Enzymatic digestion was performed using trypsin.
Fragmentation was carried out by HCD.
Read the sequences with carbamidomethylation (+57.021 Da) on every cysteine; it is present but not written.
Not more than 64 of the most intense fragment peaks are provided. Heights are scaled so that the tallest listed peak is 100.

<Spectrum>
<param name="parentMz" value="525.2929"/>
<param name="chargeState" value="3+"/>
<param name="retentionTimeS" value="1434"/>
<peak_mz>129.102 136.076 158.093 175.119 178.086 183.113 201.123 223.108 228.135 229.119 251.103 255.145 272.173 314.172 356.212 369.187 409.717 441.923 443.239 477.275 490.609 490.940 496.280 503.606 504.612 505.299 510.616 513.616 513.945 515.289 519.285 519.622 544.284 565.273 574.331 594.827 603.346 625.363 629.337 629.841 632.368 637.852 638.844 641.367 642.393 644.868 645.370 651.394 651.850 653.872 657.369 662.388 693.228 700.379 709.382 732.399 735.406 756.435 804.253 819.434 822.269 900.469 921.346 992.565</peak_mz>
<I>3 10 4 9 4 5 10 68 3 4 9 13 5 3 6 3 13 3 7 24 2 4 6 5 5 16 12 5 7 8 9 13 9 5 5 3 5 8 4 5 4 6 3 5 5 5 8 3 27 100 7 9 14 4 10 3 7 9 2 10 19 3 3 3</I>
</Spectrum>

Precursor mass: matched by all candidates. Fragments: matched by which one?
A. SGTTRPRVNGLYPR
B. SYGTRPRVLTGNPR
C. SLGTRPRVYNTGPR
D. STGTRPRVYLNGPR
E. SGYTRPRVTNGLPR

Option: B; peptide: SYGTRPRVLTGNPR. Count of matched b and y ions: 4 for A, 14 for B, 7 for C, 5 for D and 9 for E.

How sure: 0.99
Labelled peaks: y1 175.119, y2 272.173, y4 443.239, y5 544.284, y6 657.369, y7 756.435, y9 2+ 505.299, y12 2+ 662.388, y12 3+ 441.923, y13 3+ 496.280, b2 251.103, b5 565.273, b7 2+ 409.717, b11 2+ 594.827, b12 2+ 651.850, b13 2+ 700.379, y1-NH3 158.093, y2-NH3 255.145, y3-NH3 369.187, y9-NH3 992.565, y11-NH3 2+ 625.363, y12-NH3 2+ 653.872, y13-NH3 2+ 735.406, b8-NH3 900.469, a2 223.108, precursor-H2O 3+ 519.285, immonium Y 136.076, precursor-H2O 3+ isotope 519.622